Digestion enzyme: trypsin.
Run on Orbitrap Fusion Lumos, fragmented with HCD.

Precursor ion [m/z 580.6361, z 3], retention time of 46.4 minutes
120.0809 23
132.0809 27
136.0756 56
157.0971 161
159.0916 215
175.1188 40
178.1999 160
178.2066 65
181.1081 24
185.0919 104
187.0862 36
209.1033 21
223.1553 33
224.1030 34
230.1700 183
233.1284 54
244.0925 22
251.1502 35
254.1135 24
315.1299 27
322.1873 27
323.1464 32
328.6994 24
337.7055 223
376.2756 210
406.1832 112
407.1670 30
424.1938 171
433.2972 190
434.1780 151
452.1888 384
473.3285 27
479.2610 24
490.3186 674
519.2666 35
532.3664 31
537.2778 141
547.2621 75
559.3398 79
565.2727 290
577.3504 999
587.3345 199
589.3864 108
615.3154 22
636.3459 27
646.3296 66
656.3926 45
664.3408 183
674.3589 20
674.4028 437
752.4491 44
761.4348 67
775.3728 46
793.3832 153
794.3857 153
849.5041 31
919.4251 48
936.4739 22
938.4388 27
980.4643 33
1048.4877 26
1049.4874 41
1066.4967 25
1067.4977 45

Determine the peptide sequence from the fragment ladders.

Neutral mass 1738.886 Da (precursor m/z 580.6361, 3+).

y series, read from the C-terminus, beginning at water plus a proton (19.018):
y1 376.2756: +357.2578 = K(+229.16)
y2 433.2972: +57.0216 = G
y3 490.3186: +57.0214 = G
y4 577.3504: +87.0318 = S
y5 674.4028: +97.0524 = P
y6 761.4348: +87.0320 = S
Step from the last y ion to MH+: 978.46 = residues not identified by this step

Beginning at a proton (1.007), read the b ions from the N-terminus:
b2 244.0925: +243.0852 = a mass that would fit D + Q, or E + N, or G + W
b3 315.1299: +71.0374 = A
b4 452.1888: +137.0589 = H
b5 565.2727: +113.0839 = L/I
b6 664.3408: +99.0681 = V
b7 793.3832: +129.0424 = E
b9 1066.4967: +273.1135 = a mass that would fit C(+57.02) + L/I, or S + W

The complement of y 761.4348 lies 186.08 from b 793.3832: W

From these steps alone: [243.0852 Da]AHLVEWSPSGGK[TMT6plex]. L stands for leucine or isoleucine, which have the same mass.

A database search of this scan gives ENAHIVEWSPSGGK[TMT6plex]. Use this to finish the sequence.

243.0852 = EN (calculated 243.086)
The whole peptide comes to 1738.884 Da, against 1738.886 measured.

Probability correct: 99%
Peaks accounted for: y1 = 376.2756, y2 = 433.2972, y3 = 490.3186, y4 = 577.3504, y5 = 674.4028, y5^2 = 337.7055, y6 = 761.4348, b2 = 244.0925, b3 = 315.1299, b4 = 452.1888, b5 = 565.2727, b6 = 664.3408, b7 = 793.3832, b9 = 1066.4967, y4-H2O = 559.3398, y5-H2O = 656.3926, y5-H2O^2 = 328.6994, y10-NH3^2 = 636.3459, b4-H2O = 434.1780, b5-H2O = 547.2621, b6-H2O = 646.3296, b7-H2O = 775.3728, b9-H2O = 1048.4877, a4 = 424.1938, a5 = 537.2778, int SP-CO = 157.0971, int AH-CO = 181.1081, int SP = 185.0919, int AH = 209.1033, int HI-CO = 223.1553, int HI = 251.1502, int AHI = 322.1873, int NAH = 323.1464, int HIVE = 479.2610, Imm-W = 159.0916, cleaved tag = 230.1700, b7+i = 794.3857